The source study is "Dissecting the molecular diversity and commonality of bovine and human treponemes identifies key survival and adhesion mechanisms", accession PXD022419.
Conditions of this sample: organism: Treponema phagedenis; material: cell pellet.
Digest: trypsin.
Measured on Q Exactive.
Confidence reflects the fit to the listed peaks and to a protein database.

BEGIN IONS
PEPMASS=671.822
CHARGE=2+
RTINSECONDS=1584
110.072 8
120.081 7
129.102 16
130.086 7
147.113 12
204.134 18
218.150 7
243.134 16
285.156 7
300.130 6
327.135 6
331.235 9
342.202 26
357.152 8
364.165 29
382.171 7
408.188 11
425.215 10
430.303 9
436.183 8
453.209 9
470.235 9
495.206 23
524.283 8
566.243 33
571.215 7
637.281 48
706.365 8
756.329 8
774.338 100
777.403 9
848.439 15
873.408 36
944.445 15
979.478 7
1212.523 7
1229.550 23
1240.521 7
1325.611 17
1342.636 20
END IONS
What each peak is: y1 +K = 147.11 | y2 +G = 204.13 | y3 +C(+57.02) = 364.17 | y4 +M = 495.21 | y5 +A = 566.24 | y6 +A = 637.28 | y7 +H = 774.34 | y8 +V = 873.41 | y9 +A = 944.45 | y12 +GNN = 1229.55 | b3 +LGN = 285.16 | b5 +NA = 470.24 | b7 +VH = 706.37 | b8 +A = 777.40 | b9 +A = 848.44 | b10 +M = 979.48 | y1-H2O = 129.10 | y1-NH3 = 130.09 | y12-NH3 = 1212.52 | b4-NH3 = 382.17 | b5-NH3 = 453.21 | p = 1342.64 | internal NNA = 300.13 | internal GNNA = 357.15 | imm(H) = 110.07
ID: LGNNAVHAAMC(+57.02)GK, 99%
Molecular formula: C54H91N19O17S2
Theoretical neutral mass: 1341.6282 Da
Bonds covered: 11 of 12
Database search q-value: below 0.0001
Source protein: ATP-dependent 6-phosphofructokinase (pfkA, A0A0B7GZR3)
Observed mass: 1341.629 Da